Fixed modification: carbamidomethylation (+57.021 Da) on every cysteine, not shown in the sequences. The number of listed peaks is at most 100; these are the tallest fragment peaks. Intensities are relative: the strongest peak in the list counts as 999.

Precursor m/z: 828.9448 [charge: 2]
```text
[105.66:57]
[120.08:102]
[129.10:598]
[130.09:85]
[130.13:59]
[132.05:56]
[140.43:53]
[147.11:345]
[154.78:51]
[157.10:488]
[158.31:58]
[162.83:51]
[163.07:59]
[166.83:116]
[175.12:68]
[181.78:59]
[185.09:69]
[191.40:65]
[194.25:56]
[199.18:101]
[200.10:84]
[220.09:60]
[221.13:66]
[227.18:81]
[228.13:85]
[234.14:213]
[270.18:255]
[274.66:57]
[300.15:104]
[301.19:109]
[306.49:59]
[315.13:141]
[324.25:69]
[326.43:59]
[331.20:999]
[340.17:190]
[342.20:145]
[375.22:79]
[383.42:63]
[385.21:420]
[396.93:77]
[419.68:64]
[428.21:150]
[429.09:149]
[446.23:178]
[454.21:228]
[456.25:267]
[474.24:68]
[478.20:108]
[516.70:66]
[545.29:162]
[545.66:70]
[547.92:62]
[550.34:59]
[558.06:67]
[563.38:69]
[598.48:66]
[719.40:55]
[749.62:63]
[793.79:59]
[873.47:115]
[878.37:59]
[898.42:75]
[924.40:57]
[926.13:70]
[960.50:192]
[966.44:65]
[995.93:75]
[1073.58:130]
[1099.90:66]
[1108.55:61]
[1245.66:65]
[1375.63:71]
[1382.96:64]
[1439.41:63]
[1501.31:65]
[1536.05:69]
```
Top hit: [Carbamyl]-LLDAQLSTGGIVDPSK - 0.99
Modifications: carbamylation on the N-terminus; Calculated monoisotopic mass: 1655.8730 Da; Intensity explained: 54%; Cleavages seen: 12 of 15; Protein: Plectin (PLEC, Q15149); Protein positions: 3270-3285; Organism: Homo sapiens
Fragment annotation:
m/z 129.10: a1
m/z 130.09: y1-NH3
m/z 147.11: y1
m/z 157.10: b1
m/z 185.09: int PS
m/z 200.10: int AQ
m/z 228.13: int GGI
m/z 234.14: y2
m/z 270.18: b2
m/z 300.15: int LDA
m/z 315.13: int DAQ
m/z 331.20: y3
m/z 385.21: b3
m/z 428.21: y4-H2O
m/z 446.23: y4
m/z 456.25: b4
m/z 545.29: y5
m/z 873.47: y9
m/z 960.50: y10
m/z 1073.58: y11

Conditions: Sampled organism(s): Homo sapiens. Recorded for this sample: clinical group: histologically normal; time: adult; material: CD4+ T cells; extract: basic reversed-phase peptide fractionation; method: basic reversed-phase fractionation, LTQ Orbitrap Velos; fraction: 21. Enzyme used for proteolysis: trypsin. The data were collected using HCD fragmentation.